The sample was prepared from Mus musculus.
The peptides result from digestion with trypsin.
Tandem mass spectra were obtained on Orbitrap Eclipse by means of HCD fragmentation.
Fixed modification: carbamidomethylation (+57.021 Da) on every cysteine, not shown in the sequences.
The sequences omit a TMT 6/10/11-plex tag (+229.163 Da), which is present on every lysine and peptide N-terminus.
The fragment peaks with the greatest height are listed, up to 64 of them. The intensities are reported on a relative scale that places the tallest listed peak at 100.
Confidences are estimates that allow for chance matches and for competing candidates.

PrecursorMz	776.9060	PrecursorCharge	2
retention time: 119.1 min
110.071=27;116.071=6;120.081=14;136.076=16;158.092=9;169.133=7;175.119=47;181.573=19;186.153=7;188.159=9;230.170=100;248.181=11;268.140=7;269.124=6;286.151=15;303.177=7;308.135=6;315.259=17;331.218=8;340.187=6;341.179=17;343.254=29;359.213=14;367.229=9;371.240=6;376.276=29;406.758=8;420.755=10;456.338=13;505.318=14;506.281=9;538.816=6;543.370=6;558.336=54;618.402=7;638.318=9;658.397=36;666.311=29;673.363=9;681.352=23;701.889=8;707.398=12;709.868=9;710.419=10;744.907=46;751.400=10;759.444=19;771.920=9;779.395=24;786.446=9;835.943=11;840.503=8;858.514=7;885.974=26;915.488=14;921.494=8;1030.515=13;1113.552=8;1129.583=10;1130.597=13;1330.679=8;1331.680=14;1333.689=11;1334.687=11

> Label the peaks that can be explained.
whole tag = 230.17, y1 = 175.12, parent-CH4SO²⁺ = 744.91, b3 = 666.31, b4 = 779.40, b1 = 359.21, imm(F) = 120.08, y8-NH3 = 1030.52, y9-CH4SO = 1130.60, a4 = 751.40, y6-CH4SO = 710.42, a3 = 638.32, b2 = 506.28, y1-NH3 = 158.09, a1 = 331.22, y3-CH4SO = 371.24

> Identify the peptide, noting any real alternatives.
EFCIPLEM[Oxidation]LR (confidence 99%)
Further peaks fit a co-eluting peptide: LISDTVGQRVDEIDAAIQR (3+, m/z 776.76): y2 = 303.18, b2 = 456.34, b3 = 543.37, y5 = 558.34, b4 = 658.40, y6 = 673.36, b5 = 759.44, y7 = 786.45, b6 = 858.51, y8 = 915.49, y10 = 1129.58